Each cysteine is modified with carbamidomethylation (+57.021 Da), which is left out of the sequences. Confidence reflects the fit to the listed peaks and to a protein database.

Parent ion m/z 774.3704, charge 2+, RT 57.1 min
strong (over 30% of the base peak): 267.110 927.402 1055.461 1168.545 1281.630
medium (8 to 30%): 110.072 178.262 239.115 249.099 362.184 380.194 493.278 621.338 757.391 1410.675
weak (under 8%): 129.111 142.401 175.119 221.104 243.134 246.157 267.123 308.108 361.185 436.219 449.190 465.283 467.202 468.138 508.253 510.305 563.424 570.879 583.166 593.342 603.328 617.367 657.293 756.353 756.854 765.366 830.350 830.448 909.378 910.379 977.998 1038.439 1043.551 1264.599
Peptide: HELLQPAYCSSSR, 0.95
Modified residues: only the fixed ones
Intensity explained: 82%
Bonds covered: 8 of 12
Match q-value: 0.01
Species: Rhizobium etli
Observed mass: 1546.726 Da
Identified fragments:
927.402  y8
267.110  b2
1281.630  y11
1055.461  y9
1168.545  y10
621.338  b5
493.278  b4
362.184  b3-18
110.072  immonium H
380.194  b3
1410.675  y12
239.115  a2
249.099  b2-18
175.119  y1
1038.439  y9-17
765.366  precursor-18(2+)
465.283  a4
593.342  a5
603.328  b5-18
830.350  y7
1264.599  y11-17
243.134  int(EL)
436.219  y4
910.379  y8-17

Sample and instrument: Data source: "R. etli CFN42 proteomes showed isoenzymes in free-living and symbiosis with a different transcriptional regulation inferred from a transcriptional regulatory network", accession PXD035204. The sample was obtained from Rhizobium etli CFN 42. Experimental condition: strain: CFN42; material: bacteroids from root nodules; setting: symbiosis with Phaseolus vulgaris; time: 18 days post-inoculation. Cleaved with trypsin. These are HCD spectra acquired on LTQ.